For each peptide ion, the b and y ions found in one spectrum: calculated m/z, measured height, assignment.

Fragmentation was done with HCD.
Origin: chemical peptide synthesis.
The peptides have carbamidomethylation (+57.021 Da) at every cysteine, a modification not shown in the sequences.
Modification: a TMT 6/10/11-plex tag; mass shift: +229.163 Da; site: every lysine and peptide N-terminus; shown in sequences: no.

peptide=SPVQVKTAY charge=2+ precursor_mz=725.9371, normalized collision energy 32
BEGIN PEAKS
182.081 <2> y1
317.202 <100> b1
414.255 <1> b2
469.779 <2> y6(2+)
513.323 <18> b3
549.358 <45> b6(2+)
567.840 <5> y8(2+)
599.882 <40> b7(2+)
635.400 <58> b8(2+)
641.382 <35> b4
711.424 <56> y4
740.450 <26> b5
810.492 <24> y5
938.551 <26> y6
1037.619 <8> y7
1134.672 <92> y8
END PEAKS

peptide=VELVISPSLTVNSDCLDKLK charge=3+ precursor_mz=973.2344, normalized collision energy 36
BEGIN PEAKS
329.239 <29> b1
376.276 <43> y1
423.812 <65> y3(2+)
458.281 <50> b2
481.326 <5> y4(2+)
489.360 <14> y2
537.868 <4> y5(2+)
571.365 <70> b3
617.883 <58> y6(2+)
670.434 <100> b4
718.913 <12> y8(2+)
775.934 <18> y9(2+)
783.518 <76> b5
825.468 <14> y10(2+)
846.618 <29> y3
870.550 <78> b6
875.992 <15> y11(2+)
932.534 <8> y12(2+)
961.645 <16> y4
976.050 <4> y13(2+)
1024.577 <44> y14(2+)
1054.635 <13> b8
1068.093 <34> y15(2+)
1074.729 <7> y5
1124.635 <23> y16(2+)
1167.719 <5> b9
1174.169 <9> y17(2+)
1215.172 <4> b18(2+)
1230.711 <4> y18(2+)
1234.759 <15> y6
1268.766 <5> b10
1271.714 <5> b19(2+)
1295.232 <7> y19(2+)
1349.786 <12> y7
1367.835 <3> b11
1436.818 <13> y8
1481.878 <2> b12
1550.861 <20> y9
1649.930 <5> y10
1683.937 <5> b14
1750.977 <7> y11
END PEAKS

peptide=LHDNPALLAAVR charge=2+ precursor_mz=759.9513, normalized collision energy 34
BEGIN PEAKS
175.119 <53> y1
274.187 <5> y2
343.254 <77> b1
345.224 <7> y3
416.262 <8> y4
439.240 <66> b6(2+)
480.313 <27> b2
495.782 <62> b7(2+)
529.346 <7> y5
552.324 <29> b8(2+)
587.843 <22> b9(2+)
588.828 <24> y11(2+)
595.340 <99> b3
623.361 <5> b10(2+)
642.430 <6> y6
672.896 <2> b11(2+)
709.383 <34> b4
713.467 <5> y7
806.436 <3> b5
810.520 <50> y8
877.473 <11> b6
924.562 <100> y9
990.557 <13> b7
1039.589 <32> y10
1103.641 <8> b8
1174.678 <8> b9
1176.648 <48> y11
1245.715 <7> b10
END PEAKS

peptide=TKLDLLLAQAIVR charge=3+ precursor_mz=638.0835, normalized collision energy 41
BEGIN PEAKS
175.119 <26> y1
274.187 <3> y2
331.218 <3> b1
344.742 <6> b2(2+)
401.284 <4> b3(2+)
458.309 <14> y4
458.797 <100> b4(2+)
515.339 <26> b5(2+)
571.881 <35> b6(2+)
586.367 <8> y5
628.423 <24> b7(2+)
657.404 <16> y6
663.942 <17> b8(2+)
727.971 <10> b9(2+)
763.490 <5> b10(2+)
770.488 <14> y7
791.516 <2> y12(2+)
883.572 <6> y8
916.587 <3> b4
996.656 <16> y9
1029.671 <1> b5
1111.683 <3> y10
1142.755 <1> b6
1224.767 <2> y11
END PEAKS

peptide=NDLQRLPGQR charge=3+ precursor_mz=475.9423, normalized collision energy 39
BEGIN PEAKS
175.119 <36> y1
229.130 <12> y4(2+)
344.213 <10> b1
360.199 <10> y3
363.722 <3> y6(2+)
427.751 <3> y7(2+)
428.746 <50> b5(2+)
457.252 <83> y4
459.240 <100> b2
484.293 <88> y8(2+)
485.288 <22> b6(2+)
533.814 <2> b7(2+)
541.807 <3> y9(2+)
562.325 <17> b8(2+)
570.336 <26> y5
572.324 <29> b3
626.354 <19> b9(2+)
700.383 <10> b4
END PEAKS

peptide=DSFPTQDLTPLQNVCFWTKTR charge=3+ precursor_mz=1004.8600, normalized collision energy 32
BEGIN PEAKS
175.119 <13> y1
276.167 <6> y2
345.197 <30> b1
367.740 <4> y4(2+)
432.229 <31> b2
460.779 <4> y5(2+)
534.314 <5> y6(2+)
579.298 <100> b3
614.329 <10> y7(2+)
633.424 <6> y3
663.863 <5> y8(2+)
676.350 <4> b4
720.885 <10> y9(2+)
734.472 <11> y4
777.398 <20> b5
784.914 <14> y10(2+)
841.456 <4> y11(2+)
889.982 <86> y12(2+)
905.457 <15> b6
920.552 <14> y5
940.506 <21> y13(2+)
997.048 <33> y14(2+)
1020.484 <61> b7
1054.562 <6> y15(2+)
1067.620 <9> y6
1118.591 <3> y16(2+)
1133.568 <17> b8
1217.641 <28> y18(2+)
1227.651 <23> y7
1234.615 <45> b9
1291.175 <3> y19(2+)
1326.719 <8> y8
1334.691 <3> y20(2+)
1419.730 <4> b20(2+)
1440.762 <10> y9
1444.752 <4> b11
1568.821 <5> y10
1778.957 <10> y12
END PEAKS

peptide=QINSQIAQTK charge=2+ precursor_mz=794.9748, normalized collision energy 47
BEGIN PEAKS
358.229 <100> b1
376.276 <29> y1
471.313 <23> b2
477.323 <20> y2
585.356 <23> b3
605.382 <9> y3
672.388 <20> b4
676.419 <14> y4
789.503 <4> y5
800.446 <24> b5
913.530 <7> b6
984.568 <2> b7
END PEAKS

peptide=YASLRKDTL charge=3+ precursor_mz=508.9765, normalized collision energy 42
BEGIN PEAKS
132.102 <11> y1
233.150 <7> y2
393.234 <43> b1
410.748 <15> b5(2+)
431.271 <13> y5(2+)
464.271 <58> b2
487.813 <6> y6(2+)
531.329 <2> y7(2+)
551.303 <100> b3
566.848 <30> y8(2+)
664.387 <21> b4
705.434 <20> y4
820.488 <10> b5
END PEAKS

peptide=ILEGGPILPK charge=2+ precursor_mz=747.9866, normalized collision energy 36
BEGIN PEAKS
343.254 <34> b1
376.276 <9> y1
456.338 <20> b2
473.328 <100> y2
585.381 <25> b3
586.413 <18> y3
642.402 <10> b4
699.424 <21> b5
796.549 <9> y5
853.571 <5> y6
909.561 <30> b7
910.592 <19> y7
1022.645 <35> b8
1039.635 <8> y8
1152.719 <12> y9
END PEAKS

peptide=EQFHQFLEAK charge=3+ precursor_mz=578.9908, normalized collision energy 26
BEGIN PEAKS
345.223 <1> y4(2+)
359.213 <1> b1
376.276 <16> y1
386.203 <26> b4(2+)
447.313 <38> y2
450.232 <100> b5(2+)
482.787 <3> y6(2+)
487.271 <7> b2
523.766 <59> b6(2+)
551.316 <4> y7(2+)
576.355 <61> y3
580.309 <28> b7(2+)
634.340 <22> b3
644.830 <16> b8(2+)
680.348 <4> b9(2+)
689.440 <45> y4
771.399 <30> b4
836.508 <41> y5
899.457 <3> b5
964.567 <9> y6
END PEAKS

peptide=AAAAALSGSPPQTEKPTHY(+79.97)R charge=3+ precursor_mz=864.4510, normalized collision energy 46
BEGIN PEAKS
175.119 <21> y1
301.207 <38> b1
372.244 <46> b2
418.149 <7> y2
443.282 <61> b3
514.319 <100> b4
555.208 <7> y3
585.356 <97> b5
698.440 <27> b6
753.308 <17> y5
783.387 <4> y10(2+)
785.472 <11> b7
842.493 <8> b8
929.525 <8> b9
END PEAKS

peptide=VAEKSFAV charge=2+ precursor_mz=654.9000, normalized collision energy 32
BEGIN PEAKS
189.123 <2> y2
329.239 <43> b1
400.276 <13> b2
443.792 <19> b4(2+)
487.308 <28> b5(2+)
529.318 <14> b3
560.842 <78> b6(2+)
596.361 <100> b7(2+)
780.482 <10> y5
909.524 <5> y6
980.561 <23> y7
END PEAKS

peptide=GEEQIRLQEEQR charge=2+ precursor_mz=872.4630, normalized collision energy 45
BEGIN PEAKS
175.119 <85> y1
287.192 <23> b1
303.178 <78> y2
416.234 <42> b2
432.220 <19> y3
471.764 <7> b6(2+)
528.306 <2> b7(2+)
545.277 <61> b3
561.263 <7> y4
592.335 <3> b8(2+)
600.328 <2> y9(2+)
656.857 <5> b9(2+)
664.849 <2> y10(2+)
673.335 <100> b4
689.321 <8> y5
721.378 <4> b10(2+)
785.407 <16> b11(2+)
786.419 <33> b5
802.405 <18> y6
942.521 <7> b6
1055.605 <6> b7
1312.706 <5> b9
1441.748 <3> b10
1569.807 <5> b11
END PEAKS

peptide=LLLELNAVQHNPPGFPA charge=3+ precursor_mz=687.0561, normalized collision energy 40
BEGIN PEAKS
187.108 <100> y2
334.176 <2> y3
343.254 <12> b1
456.338 <16> b2
569.422 <14> b3
585.303 <4> y6
680.911 <4> b10(2+)
698.465 <36> b4
737.933 <8> b11(2+)
786.459 <1> b12(2+)
811.549 <18> b5
863.496 <1> b14(2+)
925.592 <21> b6
996.629 <31> b7
1095.698 <17> b8
1223.756 <13> b9
1360.815 <2> b10
END PEAKS